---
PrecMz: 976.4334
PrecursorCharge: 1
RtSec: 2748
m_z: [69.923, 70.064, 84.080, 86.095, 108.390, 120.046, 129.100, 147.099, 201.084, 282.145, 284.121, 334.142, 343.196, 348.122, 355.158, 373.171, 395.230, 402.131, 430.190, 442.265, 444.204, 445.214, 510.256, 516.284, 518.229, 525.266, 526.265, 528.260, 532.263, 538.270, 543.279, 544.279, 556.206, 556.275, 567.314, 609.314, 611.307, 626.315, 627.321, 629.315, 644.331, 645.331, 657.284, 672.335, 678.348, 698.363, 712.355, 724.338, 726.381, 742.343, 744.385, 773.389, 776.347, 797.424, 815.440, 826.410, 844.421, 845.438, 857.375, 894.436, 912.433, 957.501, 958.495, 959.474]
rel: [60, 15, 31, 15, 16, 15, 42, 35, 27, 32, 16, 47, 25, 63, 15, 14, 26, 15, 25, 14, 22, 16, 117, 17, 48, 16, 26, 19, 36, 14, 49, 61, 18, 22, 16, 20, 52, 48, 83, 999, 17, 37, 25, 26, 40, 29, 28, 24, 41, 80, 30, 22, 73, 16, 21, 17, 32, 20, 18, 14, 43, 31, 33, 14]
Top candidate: AEM(ox)PPSLDT (prob. 99%)
Elemental formula: C40H65N9O17S; Monoisotopic mass: 975.4219 Da; Precursor mass error: +4.3 ppm; Bonds covered: 5 of 8; From protein: Phosphoinositide 3-kinase regulatory subunit 6 (PIK3R6, Q5UE93); Neutral mass: 975.426 Da; Order taken from the database: A1-E2, P5-L7
Ions assigned: y6 at 629.315; internal PPSLD at 510.256; b7 at 742.343; y7 at 776.347; b3 at 348.122; y6-H2O at 611.307; precursor-CH4SO at 912.433; b7-CH4SO at 678.348; y5 at 532.263; internal PPS at 282.145; y7-CH4SO at 712.355; b2 at 201.084; internal PPSL at 395.230; b7-H2O at 724.338; b8 at 857.375; immonium L/I at 86.095; immonium P at 70.064

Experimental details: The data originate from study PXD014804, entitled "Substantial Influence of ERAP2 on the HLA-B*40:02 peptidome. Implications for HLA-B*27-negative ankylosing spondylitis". The biological material was derived from Homo sapiens. The sample: strain: HMy2.C1R transfected with HLA-B*40:02; material: B lymphoblastoid cells; extract: HLA class I-bound peptides (W6/32 immunoaffinity, acid elution). Take into account that no protease digestion was applied to these peptides. Instrument and fragmentation method: Q Exactive, HCD.